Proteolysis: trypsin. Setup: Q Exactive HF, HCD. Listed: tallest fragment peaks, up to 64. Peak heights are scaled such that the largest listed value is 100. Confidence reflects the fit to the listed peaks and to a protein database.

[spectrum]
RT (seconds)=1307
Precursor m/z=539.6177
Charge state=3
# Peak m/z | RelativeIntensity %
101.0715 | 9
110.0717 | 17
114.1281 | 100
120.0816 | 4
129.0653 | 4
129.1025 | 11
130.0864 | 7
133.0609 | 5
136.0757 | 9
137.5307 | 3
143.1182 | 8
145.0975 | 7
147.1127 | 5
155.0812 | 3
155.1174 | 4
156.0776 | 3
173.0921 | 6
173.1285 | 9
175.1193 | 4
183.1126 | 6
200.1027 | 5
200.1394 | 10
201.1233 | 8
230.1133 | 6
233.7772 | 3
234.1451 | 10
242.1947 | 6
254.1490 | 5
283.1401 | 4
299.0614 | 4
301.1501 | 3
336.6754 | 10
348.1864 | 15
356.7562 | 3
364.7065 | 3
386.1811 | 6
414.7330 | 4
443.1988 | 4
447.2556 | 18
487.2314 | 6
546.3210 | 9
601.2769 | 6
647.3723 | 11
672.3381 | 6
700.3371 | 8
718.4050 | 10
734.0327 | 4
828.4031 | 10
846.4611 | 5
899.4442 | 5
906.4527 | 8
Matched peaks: 110.07 imm(H) | 120.08 imm(F) | 129.10 y1-H2O+ | 130.09 y1-NH3+ | 147.11 y1+ | 200.10 int. AGA | 234.15 y2+ | 283.14 int. VNS-H2O | 301.15 int. VNS | 348.19 y3+ | 386.18 b3+ | 414.73 y9-H2O++ | 447.26 y4+ | 487.23 b4+ | 546.32 y5+ | 601.28 b6+ | 647.37 y6+ | 700.34 b7+ | 718.41 y7+ | 828.40 b9+ | 846.46 y9+ | 899.44 b10+
Candidate: TFHTGGVAGAATVVNSK (confidence 99%)
PTMs: none
Molecular formula: C70H113N21O23
Monoisotopic mass: 1615.8318 Da
Error: -0.3 ppm
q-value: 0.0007